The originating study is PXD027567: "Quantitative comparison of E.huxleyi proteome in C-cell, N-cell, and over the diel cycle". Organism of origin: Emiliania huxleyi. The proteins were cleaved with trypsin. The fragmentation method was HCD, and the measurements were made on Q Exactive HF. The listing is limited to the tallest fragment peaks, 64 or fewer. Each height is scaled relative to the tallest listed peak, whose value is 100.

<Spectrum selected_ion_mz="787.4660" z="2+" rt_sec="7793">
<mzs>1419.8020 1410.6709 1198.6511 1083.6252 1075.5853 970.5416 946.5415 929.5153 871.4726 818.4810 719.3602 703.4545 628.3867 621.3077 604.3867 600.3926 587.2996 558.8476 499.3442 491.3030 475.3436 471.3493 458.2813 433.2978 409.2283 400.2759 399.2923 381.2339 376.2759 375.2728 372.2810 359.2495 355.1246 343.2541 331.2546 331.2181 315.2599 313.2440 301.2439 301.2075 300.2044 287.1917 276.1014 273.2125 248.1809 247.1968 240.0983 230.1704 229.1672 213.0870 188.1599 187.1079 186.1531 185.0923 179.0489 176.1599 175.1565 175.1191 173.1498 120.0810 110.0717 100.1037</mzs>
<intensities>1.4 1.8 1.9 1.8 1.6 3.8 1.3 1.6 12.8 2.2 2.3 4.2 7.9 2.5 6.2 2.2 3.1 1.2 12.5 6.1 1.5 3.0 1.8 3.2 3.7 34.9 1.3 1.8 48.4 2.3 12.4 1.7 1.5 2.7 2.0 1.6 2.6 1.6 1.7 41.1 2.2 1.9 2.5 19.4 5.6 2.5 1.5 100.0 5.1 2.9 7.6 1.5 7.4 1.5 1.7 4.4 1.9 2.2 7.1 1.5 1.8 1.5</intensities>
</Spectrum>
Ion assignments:
y1: 376.2759
y2: 491.3030
y3: 604.3867
y4: 703.4545
y5: 818.4810
y6: 946.5415
y7: 1075.5853
b1: 301.2075
b2: 400.2759
b3: 499.3442
b4: 628.3867
b6: 871.4726
b7: 970.5416
b8: 1083.6252
b9: 1198.6511
y1-NH3: 359.2495
y6-NH3: 929.5153
a1: 273.2125
a2: 372.2810
a3: 471.3493
a4: 600.3926
cleaved tag: 230.1704
Best match: [TMT6plex]-AVVEQDVLDK[TMT6plex]
How sure: 99%
Modifications: a TMT 6/10/11-plex tag on the N-terminus and a TMT 6/10/11-plex tag on K10
Monoisotopic mass: 1572.9129 Da
Backbone bonds with an ion: 9 of 9
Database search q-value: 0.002
Taxon: Emiliania huxleyi
Measured neutral mass: 1572.917 Da
Specificity: one end was not made by the enzyme
Residues the ladder does not order: none